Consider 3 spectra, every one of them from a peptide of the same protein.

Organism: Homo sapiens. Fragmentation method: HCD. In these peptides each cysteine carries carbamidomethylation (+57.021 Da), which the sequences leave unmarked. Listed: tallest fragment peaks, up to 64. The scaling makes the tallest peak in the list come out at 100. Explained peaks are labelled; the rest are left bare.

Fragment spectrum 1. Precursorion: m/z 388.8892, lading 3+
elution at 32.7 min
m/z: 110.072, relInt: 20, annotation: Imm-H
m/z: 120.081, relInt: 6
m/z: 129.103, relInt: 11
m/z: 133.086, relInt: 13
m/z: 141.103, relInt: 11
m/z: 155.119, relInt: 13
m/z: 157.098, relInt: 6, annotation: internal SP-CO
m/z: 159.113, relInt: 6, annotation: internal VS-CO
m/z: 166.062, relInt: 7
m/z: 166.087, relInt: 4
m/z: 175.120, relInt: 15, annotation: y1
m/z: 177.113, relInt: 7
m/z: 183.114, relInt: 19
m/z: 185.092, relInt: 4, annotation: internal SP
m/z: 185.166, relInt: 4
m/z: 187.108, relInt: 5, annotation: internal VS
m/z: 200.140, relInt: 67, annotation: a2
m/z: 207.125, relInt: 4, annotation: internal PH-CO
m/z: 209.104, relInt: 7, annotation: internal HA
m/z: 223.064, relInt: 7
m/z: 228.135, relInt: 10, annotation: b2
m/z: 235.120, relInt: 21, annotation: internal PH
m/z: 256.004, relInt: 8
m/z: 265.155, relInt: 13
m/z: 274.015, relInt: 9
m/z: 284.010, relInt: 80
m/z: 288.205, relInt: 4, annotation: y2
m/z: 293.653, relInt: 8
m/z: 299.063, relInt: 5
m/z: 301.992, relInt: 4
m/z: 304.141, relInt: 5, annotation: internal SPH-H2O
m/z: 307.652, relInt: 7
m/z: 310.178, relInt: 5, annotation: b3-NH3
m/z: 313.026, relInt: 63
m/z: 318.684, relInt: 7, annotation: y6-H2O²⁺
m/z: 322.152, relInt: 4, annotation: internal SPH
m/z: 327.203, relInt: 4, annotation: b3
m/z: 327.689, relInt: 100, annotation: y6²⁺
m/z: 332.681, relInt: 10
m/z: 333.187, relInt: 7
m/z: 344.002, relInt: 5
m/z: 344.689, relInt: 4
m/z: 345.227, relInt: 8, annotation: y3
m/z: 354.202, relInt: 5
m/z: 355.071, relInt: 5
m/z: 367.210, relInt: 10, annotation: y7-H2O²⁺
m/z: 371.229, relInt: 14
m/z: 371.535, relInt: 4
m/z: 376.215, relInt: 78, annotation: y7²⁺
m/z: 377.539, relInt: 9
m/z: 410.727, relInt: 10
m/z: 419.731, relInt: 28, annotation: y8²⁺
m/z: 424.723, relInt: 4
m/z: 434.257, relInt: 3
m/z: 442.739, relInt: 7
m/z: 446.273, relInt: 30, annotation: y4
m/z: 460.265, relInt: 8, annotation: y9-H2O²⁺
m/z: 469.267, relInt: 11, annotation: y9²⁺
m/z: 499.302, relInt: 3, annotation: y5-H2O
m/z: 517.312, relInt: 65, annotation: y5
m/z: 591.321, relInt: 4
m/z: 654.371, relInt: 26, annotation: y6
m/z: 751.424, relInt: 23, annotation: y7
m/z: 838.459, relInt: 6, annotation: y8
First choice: NLVSPHATGIR
Probability correct: 0.99
Close rivals: -

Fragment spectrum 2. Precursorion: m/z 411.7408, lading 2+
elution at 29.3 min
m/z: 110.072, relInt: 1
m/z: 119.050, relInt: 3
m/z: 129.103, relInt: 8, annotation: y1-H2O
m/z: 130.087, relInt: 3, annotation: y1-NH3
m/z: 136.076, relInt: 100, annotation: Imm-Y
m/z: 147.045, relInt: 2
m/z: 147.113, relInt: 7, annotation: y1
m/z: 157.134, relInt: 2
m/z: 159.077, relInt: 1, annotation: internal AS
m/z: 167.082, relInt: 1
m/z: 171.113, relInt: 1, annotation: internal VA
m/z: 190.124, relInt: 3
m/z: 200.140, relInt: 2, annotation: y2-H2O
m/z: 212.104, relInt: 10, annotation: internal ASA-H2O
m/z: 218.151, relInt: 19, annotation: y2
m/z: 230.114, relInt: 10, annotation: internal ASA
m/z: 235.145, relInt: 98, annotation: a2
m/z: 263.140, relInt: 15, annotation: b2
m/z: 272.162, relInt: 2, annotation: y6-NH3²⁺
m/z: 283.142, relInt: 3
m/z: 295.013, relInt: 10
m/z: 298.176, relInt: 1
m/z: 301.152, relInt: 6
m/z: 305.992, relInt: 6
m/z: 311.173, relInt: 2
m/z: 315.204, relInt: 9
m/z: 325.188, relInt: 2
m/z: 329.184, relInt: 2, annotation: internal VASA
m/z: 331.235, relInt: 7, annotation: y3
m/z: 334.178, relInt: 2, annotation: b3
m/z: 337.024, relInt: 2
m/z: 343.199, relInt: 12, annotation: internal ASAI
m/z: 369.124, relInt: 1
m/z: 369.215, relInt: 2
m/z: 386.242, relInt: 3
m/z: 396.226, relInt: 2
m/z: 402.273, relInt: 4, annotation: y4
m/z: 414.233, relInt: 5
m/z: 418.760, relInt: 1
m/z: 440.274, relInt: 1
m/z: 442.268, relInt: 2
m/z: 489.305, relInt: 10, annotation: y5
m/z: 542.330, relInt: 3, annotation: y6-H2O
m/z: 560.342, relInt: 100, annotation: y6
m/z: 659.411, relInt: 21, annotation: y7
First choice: YVASAIAK
Probability correct: 0.99
Close rivals: -

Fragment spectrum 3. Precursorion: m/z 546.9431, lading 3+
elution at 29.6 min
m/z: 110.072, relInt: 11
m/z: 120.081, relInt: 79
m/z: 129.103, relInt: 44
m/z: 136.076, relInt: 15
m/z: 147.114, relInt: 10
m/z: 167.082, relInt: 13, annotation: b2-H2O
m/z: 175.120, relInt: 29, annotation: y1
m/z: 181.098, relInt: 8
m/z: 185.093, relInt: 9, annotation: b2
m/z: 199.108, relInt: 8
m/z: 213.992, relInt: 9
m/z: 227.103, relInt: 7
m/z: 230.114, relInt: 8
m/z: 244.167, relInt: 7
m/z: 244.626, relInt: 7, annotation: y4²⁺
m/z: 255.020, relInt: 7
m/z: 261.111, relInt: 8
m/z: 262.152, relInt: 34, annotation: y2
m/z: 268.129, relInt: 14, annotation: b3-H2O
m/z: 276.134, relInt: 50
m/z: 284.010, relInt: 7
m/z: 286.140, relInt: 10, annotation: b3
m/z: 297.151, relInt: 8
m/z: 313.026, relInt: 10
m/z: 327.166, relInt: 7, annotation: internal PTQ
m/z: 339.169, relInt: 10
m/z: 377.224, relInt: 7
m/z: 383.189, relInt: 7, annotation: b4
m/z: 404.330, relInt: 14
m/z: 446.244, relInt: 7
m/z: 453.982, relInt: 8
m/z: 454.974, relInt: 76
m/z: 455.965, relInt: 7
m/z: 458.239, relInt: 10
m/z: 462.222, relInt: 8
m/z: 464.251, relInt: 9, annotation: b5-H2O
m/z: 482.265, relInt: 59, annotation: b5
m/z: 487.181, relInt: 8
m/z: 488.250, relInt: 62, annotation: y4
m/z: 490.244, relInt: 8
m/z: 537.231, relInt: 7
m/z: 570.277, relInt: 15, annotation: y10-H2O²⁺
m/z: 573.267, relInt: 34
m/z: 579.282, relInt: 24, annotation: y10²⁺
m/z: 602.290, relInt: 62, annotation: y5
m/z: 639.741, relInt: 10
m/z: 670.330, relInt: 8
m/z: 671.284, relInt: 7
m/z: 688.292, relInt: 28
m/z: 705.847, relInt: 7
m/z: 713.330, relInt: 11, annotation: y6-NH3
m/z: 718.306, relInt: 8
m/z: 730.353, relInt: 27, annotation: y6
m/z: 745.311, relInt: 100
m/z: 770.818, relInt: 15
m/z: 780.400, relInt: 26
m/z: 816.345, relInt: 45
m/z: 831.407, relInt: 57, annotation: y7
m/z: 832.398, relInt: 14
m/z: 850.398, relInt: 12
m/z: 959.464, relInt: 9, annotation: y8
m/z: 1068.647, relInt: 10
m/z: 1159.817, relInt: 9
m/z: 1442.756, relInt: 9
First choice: PSTPVPTQTQNPESR
Probability correct: 0.99
Close rivals: -

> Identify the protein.
Protein cordon-bleu (COBL, O75128).

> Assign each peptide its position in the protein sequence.
NLVSPHATGIR (738-748), PSTPVPTQTQNPESR (792-806), YVASAIAK (867-874).

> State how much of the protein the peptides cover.
3% of the protein: 34 of 1261 residues.